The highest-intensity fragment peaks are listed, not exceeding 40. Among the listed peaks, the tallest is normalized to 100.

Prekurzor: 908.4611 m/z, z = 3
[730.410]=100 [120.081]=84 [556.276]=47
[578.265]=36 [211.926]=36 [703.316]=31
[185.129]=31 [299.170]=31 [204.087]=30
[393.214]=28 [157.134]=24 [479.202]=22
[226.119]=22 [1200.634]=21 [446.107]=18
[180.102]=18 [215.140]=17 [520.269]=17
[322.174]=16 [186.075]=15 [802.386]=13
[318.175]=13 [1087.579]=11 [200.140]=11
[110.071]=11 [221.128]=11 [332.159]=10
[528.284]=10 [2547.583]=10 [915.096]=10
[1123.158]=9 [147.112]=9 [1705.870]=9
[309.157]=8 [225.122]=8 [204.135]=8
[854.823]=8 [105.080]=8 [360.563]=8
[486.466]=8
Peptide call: [-17.0265]-QLPAYM[+15.9949]VPQTFTFLDELPLTTNGK
Estimated confidence: 50%
Other candidates: [-17.0265]-QLPAYM[+15.9949]VPQTFTFLDEIPLTTNGK (50%)
Observed mass: 2722.361 Da
Peak assignments (top candidate): 147.112 y1 +K; 204.135 y2 +G; 318.175 y3 +N; 520.269 y5 +TT; 730.410 y7 +PL; 1087.579 y10 +DEL; 1200.634 y11 +L; 225.122 b2 +[-17.0265]-QL; 322.174 b3 +P; 393.214 b4 +A; 556.276 b5 +Y; 703.316 b6 +M[+15.9949]; 802.386 b7 +V; 528.284 a5; 215.140 int LT; 226.119 int PQ; 332.159 int PAY; 578.265 int PAYM[+15.9949]V; 120.081 imm F

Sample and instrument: Sampled organism(s): Bacillus subtilis subsp. subtilis str. 168. Sample details: strain: 168. The digesting enzyme was trypsin. Instrument for these spectra: Q Exactive.